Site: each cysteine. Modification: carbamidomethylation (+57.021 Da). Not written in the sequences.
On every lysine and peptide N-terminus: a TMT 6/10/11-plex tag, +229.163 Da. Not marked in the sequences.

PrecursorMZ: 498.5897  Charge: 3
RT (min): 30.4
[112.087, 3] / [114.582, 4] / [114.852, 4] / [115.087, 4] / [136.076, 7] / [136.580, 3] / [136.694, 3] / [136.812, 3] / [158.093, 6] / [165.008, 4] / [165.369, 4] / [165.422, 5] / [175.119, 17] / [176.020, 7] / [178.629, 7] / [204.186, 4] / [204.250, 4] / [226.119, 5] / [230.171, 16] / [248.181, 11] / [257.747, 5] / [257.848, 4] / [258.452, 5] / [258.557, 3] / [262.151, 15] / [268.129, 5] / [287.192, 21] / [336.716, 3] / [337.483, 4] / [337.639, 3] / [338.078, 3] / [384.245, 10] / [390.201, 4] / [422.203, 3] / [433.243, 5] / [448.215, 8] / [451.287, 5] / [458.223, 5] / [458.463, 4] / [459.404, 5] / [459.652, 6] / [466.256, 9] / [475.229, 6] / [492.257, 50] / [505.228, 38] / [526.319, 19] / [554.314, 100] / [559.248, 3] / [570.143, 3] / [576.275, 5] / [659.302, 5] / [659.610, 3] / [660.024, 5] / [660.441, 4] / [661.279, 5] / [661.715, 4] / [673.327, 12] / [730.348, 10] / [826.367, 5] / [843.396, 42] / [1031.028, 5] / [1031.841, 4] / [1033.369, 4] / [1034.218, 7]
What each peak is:
ion	m/z
y(1) +R	175.119
y(2) +S	262.151
y(4) +GE	448.215
y(5) +Q	576.275
y(6) +P	673.327
y(7) +G	730.348
y(8) +P(+15.99)	843.396
y(8)^2+	422.203
b(1) +G	287.192
b(2) +P	384.245
b(4) +P(+15.99)G	554.314
y(1)-17	158.093
y(5)-17	559.248
y(8)-17	826.367
a(4)	526.319
internal-PQ	226.119
internal-PP(+15.99)G	268.129
imm. R-17	112.087
intact tag	230.171
Call: GPP(+15.99)GPP(+15.99)GPQGESR (medium, 75%)
Precursor neutral mass: 1492.747 Da

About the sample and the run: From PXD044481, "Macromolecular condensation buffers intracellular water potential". Sample origin: Mus musculus. Recorded for this sample: material: primary lung fibroblasts; tmt channels: control, hypoosmotic, hyperosmotic, low temperature, high temperature (duplicates) mixed in one run. Proteolysis was carried out with trypsin. Instrument: Q Exactive; fragmentation: HCD.